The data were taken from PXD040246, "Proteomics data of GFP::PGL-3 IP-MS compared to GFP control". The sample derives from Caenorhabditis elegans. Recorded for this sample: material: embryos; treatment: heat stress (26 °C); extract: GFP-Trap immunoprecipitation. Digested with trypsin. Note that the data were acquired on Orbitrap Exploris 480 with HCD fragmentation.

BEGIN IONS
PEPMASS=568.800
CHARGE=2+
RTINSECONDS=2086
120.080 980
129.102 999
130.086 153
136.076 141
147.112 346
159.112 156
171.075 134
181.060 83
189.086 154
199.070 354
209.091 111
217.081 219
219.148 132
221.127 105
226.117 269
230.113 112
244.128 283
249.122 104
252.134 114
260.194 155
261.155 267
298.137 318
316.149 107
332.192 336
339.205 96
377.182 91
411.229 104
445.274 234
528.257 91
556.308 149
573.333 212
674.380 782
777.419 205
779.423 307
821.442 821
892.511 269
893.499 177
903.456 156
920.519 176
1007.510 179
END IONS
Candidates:
- ESVFTQIANK: near certain
Modifications: none | Formula: C50H81N13O17 | Theoretical neutral mass: 1135.5873 Da | Matched intensity: 73% | From protein: Troponin I 1 (tni-1, Q20334) | Position in protein: 193-202 | Organism: Caenorhabditis elegans | Observed mass: 1135.585 Da
Marked peaks: immonium F 120.080, y(1)-H2O 129.102, y(1)-NH3 130.086, y(1) 147.112, a(2) 189.086, b(2)-H2O 199.070, b(2) 217.081, int(FT-CO) 221.127, int(TQ) 230.113, y(2)-NH3 244.128, int(FT) 249.122, y(2) 261.155, b(3)-H2O 298.137, b(3) 316.149, y(3) 332.192, int(FTQ) 377.182, y(7) 2+ 411.229, y(4) 445.274, y(5)-NH3 556.308, y(5) 573.333, y(6) 674.380, y(7) 821.442, y(8) 920.519